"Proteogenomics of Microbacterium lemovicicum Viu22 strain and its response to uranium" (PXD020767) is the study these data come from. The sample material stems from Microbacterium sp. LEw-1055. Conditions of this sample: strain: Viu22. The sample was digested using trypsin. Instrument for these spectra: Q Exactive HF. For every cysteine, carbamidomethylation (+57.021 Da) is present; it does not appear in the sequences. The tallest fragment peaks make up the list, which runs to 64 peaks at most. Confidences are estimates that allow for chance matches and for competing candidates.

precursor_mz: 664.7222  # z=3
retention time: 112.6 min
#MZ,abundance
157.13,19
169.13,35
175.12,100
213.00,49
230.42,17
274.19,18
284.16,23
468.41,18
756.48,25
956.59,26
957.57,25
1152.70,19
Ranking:
1. LAEAGLDVAPVSLQQLIVR - 90%
Formula: C89H154N24O27 | Calculated monoisotopic mass: 1991.1415 Da | Bond coverage: 5 of 18 | Stretches of unproven order: L1-A9, P10-V11, S12-L13, Q14-I17
Peak identities: 175.12 [y1], 956.59 [y8], 756.48 [y6], 284.16 [int(PVS)], 1152.70 [y10], 157.13 [a2], 274.19 [y2]